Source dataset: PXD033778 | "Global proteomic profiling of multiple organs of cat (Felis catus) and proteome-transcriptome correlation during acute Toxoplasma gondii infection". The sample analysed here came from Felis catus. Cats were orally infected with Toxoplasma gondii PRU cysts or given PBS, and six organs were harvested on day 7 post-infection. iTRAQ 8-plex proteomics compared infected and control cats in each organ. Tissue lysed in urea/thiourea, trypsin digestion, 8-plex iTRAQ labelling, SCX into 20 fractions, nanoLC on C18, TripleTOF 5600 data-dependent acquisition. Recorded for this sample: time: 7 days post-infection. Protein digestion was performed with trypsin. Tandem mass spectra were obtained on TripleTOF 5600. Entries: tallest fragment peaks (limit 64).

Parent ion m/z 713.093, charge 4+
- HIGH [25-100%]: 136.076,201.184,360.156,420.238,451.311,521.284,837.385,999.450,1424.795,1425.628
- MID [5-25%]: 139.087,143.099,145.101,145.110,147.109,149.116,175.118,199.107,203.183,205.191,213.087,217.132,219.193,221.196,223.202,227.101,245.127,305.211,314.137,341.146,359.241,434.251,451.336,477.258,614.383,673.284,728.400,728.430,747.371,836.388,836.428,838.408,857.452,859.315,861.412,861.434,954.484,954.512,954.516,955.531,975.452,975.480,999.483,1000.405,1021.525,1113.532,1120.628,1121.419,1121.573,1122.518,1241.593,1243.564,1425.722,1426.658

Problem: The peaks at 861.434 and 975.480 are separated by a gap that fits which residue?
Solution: For a gap of 114.046, the match is asparagine (N), with residue mass 114.043.

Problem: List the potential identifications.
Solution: (itraq8)-DTPENNPDTPFDFTPENYK(itraq8)
Reliability: near certain, 99%

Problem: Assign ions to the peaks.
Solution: 136.08 is immonium Y, 305.21 is cleaved tag, 341.15 is internal-PEN, 360.16 is internal-PFD, 420.24 is b1, 451.31 is y1, 521.28 is b2, 614.38 is y2, 673.28 is internal-PDTPFD, 728.43 is y3, 747.37 is b4, 857.45 is y4, 861.43 is b5, 954.52 is y5, 975.48 is b6

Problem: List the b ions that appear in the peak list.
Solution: b1, b2, b4, b5 and b6.

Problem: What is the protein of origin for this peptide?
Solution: NADH dehydrogenase [ubiquinone] flavoprotein 2, mitochondrial (NDUFV2, A0ABI7W9K3), residues 43 to 61.